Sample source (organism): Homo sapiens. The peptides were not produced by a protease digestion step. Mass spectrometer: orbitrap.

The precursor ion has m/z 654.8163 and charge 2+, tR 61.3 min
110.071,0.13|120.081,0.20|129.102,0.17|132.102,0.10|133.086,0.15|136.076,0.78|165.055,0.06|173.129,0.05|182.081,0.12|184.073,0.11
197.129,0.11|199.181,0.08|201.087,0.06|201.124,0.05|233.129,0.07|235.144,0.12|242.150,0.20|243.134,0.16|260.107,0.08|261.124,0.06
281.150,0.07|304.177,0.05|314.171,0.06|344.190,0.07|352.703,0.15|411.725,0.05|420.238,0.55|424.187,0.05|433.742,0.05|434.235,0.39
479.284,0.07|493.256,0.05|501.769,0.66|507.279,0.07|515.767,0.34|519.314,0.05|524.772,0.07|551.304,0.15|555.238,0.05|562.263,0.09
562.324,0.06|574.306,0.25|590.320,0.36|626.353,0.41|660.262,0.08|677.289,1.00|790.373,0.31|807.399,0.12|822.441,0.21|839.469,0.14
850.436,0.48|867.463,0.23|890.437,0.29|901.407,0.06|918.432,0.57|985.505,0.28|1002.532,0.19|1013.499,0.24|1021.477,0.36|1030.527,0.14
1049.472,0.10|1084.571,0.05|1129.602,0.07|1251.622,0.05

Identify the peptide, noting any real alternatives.
REFEDLQMQL - firm, 99%

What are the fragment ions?
* 120.081 = F immonium
* 132.102 = y1
* 242.150 = y2-H2O
* 243.134 = y2-NH3
* 562.263 = b4
* 660.262 = b5-NH3
* 677.289 = b5
* 790.373 = b6
* 890.437 = a7
* 901.407 = b7-NH3
* 918.432 = b7
* 1021.477 = a8
* 1049.472 = b8

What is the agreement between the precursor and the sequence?
Error 0.0 ppm vs. calculated m/z 654.8163.

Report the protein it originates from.
Nesprin-2 (SYNE2, Q8WXH0), residues 3231 to 3240.

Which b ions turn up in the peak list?
b4, b5, b6, b7 and b8.